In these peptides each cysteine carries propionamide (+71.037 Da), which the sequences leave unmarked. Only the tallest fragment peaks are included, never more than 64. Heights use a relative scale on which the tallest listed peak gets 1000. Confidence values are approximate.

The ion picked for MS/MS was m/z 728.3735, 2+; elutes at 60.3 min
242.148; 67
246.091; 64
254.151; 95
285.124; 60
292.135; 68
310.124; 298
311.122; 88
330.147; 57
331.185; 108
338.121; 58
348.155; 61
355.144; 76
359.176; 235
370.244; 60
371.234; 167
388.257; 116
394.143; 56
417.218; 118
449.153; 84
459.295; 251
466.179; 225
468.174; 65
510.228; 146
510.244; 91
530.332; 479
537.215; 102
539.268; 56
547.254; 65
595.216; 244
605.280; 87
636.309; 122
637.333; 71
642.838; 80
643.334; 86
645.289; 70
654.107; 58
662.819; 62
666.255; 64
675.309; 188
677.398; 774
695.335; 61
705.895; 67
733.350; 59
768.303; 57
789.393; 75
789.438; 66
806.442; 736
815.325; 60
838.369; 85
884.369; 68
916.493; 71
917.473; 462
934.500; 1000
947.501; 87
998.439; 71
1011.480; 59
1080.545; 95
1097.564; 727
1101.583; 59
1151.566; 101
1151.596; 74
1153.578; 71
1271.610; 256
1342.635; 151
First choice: IACYQEFAAQLK [firm]
Mods: only the fixed ones; Formula: C66H102N16O19S; Theoretical neutral mass: 1454.7228 Da; Explained intensity: 62%; Cleavages seen: 8 of 11; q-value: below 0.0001
Marked peaks: y8 at 934.500 | y6 at 677.398 | y7 at 806.442 | y9 at 1097.564 | y5 at 530.332 | y8-NH3 at 917.473 | y10 at 1271.610 | y4 at 459.295 | internal CYQE at 595.216 | b3 at 359.176 | internal CYQ at 466.179 | y10²⁺ at 636.309 | y3 at 388.257 | internal ACYQ at 537.215 | y9-NH3 at 1080.545 | y8-H2O at 916.493 | internal AC at 246.091 | y11-H2O²⁺ at 662.819 | internal EFA at 348.155 | y3-H2O at 370.244 | internal EFA-H2O at 330.147

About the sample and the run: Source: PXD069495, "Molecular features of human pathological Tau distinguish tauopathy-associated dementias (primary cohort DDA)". The sample material stems from Homo sapiens. Sample details: material: cerebral cortex; clinical group: Alzheimer disease; extract: sarkosyl-insoluble fraction. Protease for the digest: trypsin. The instrument in this experiment was timsTOF Pro.